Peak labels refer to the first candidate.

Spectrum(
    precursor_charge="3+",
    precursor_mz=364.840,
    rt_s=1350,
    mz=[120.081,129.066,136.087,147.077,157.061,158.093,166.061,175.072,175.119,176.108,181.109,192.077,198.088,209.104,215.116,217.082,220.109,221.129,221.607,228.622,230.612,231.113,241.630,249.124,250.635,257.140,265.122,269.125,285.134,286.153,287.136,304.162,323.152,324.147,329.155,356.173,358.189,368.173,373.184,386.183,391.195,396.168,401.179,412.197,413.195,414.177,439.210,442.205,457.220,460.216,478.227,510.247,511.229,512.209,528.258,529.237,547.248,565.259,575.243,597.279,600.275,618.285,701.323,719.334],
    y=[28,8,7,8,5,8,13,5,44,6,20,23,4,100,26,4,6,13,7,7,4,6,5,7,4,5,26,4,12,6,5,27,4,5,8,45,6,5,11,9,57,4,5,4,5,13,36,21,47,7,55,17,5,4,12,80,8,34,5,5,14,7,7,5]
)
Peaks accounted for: 175.12 = y1 +R, 304.16 = y2 +E, 391.20 = y3 +S, 478.23 = y4 +S, 565.26 = y5 +S, 209.10 = b2 +AH, 356.17 = b3 +F, 457.22 = b4 +T, 528.26 = b5 +A, 158.09 = y1-NH3, 286.15 = y2-H2O, 287.14 = y2-NH3, 373.18 = y3-H2O, 460.22 = y4-H2O, 230.61 = y4-H2O^2+, 547.25 = y5-H2O, 618.29 = y6-H2O, 719.33 = y7-H2O, 439.21 = b4-H2O, 220.11 = b4-H2O^2+, 510.25 = b5-H2O, 597.28 = b6-H2O, 181.11 = a2, 147.08 = int(SS-CO), 157.06 = int(SS-H2O), 175.07 = int(SS), 217.08 = int(SE), 221.13 = int(FT-CO), 231.11 = int(FT-H2O), 249.12 = int(FT), 257.14 = int(HF-CO), 285.13 = int(HF), 368.17 = int(HFT-H2O), 386.18 = int(HFT), 120.08 = imm(F)
Interpretation: AHFTASSSER
ID confidence: secure, 99%
Close rivals: n/a
Chemical formula: C45H69N15O17; Monoisotopic mass: 1091.4996 Da; Matched intensity: 67%; Bonds covered: 8 of 9; Protein: Large ribosomal subunit protein uL24z (RPL26A, P51414); Order not shown by the fragments: A1-H2

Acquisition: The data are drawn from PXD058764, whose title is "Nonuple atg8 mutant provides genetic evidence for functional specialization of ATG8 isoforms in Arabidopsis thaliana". Source species: Arabidopsis thaliana. enzyme=trypsin. Tandem mass spectra were obtained on Orbitrap Exploris 480 by means of HCD fragmentation.